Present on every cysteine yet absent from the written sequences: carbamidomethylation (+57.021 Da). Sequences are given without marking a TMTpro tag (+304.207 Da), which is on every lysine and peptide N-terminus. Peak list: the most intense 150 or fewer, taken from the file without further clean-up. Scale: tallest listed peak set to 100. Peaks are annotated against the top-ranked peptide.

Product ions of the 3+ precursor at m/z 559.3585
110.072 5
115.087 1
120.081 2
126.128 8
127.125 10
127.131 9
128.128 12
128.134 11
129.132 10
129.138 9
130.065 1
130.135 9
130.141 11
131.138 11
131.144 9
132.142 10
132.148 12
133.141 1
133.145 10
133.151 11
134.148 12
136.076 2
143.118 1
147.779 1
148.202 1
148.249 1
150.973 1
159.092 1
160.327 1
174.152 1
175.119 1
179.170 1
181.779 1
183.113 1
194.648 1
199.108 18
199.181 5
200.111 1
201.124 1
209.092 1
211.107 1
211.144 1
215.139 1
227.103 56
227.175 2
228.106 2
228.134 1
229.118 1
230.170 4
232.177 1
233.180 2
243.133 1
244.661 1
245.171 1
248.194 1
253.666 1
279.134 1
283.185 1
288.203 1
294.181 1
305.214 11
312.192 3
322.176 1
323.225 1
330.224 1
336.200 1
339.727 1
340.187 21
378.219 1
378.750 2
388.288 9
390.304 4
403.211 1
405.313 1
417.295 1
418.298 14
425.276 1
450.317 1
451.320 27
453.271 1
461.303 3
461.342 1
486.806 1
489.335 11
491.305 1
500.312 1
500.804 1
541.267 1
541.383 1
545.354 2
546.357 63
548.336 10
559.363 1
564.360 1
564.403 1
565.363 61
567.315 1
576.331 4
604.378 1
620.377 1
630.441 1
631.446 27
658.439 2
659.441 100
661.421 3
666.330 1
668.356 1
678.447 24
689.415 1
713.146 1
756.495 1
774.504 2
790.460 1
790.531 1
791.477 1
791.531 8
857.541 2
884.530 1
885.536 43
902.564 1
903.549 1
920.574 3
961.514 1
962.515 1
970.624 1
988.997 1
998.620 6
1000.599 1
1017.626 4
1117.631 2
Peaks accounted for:
- 451.320: y1
- 565.363: y2
- 283.185: y2^2
- 678.447: y3
- 339.727: y3^2
- 791.531: y4
- 920.574: y5
- 1017.626: y6
- 418.298: b1
- 489.335: b2
- 546.357: b3
- 659.441: b4
- 756.495: b5
- 885.536: b6
- 998.620: b7
- 548.336: y2-NH3
- 661.421: y3-NH3
- 774.504: y4-NH3
- 902.564: y5-H2O
- 903.549: y5-NH3
- 1000.599: y6-NH3
- 500.312: y6-H2O^2
- 500.804: y6-NH3^2
- 390.304: a1
- 461.342: a2
- 631.446: a4
- 857.541: a6
- 970.624: a7
- 199.108: int. PE-CO
- 199.181: int. LL-CO
- 209.092: int. PE-H2O
- 211.144: int. IP
- 215.139: int. EL-CO
- 227.103: int. PE
- 227.175: int. LL
- 228.134: int. LN
- 243.133: int. EL
- 322.176: int. IPE-H2O
- 340.187: int. IPE
- 453.271: int. IPEL
- 567.315: int. PELLN
- 305.214: tag ion
- 126.128: tag reporter
- 127.125: tag reporter
- 127.131: tag reporter
- 128.128: tag reporter
- 128.134: tag reporter
- 129.132: tag reporter
- 129.138: tag reporter
- 130.135: tag reporter
- 130.141: tag reporter
- 131.138: tag reporter
- 131.144: tag reporter
- 132.142: tag reporter
- 132.148: tag reporter
- 133.141: tag reporter
- 133.145: tag reporter
- 133.151: tag reporter
- 134.148: tag reporter
- 200.111: int. PE-CO isotope
- 228.106: int. PE isotope
Best candidate: LAGIPELLNK
Posterior probability: 99%
Chemical formula: C65[13C]14H136N14[15N]4O20
Share of listed intensity explained: 90%
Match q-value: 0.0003
Taxon: Python bivittatus
Observed mass: 1675.054 Da

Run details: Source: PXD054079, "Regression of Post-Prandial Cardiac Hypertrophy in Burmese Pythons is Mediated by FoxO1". This one is from Python bivittatus. Ventricle lysed in SDS buffer, reduced/alkylated, SP3 digestion with Lys-C/trypsin, TMTpro 16-plex labelling, high-pH reversed-phase fractionation into 12 fractions, nano C18 LC on Q Exactive HF-X, HCD MS2 data-dependent top-15. Sample conditions: material: heart ventricle tissue; mixed: pooled feeding timepoints (TMT multiplex). The digest was prepared with trypsin. Acquisition was done on Q Exactive HF-X. Multiply charged fragments may be listed at their singly charged m/z, since the data were charge-deconvoluted.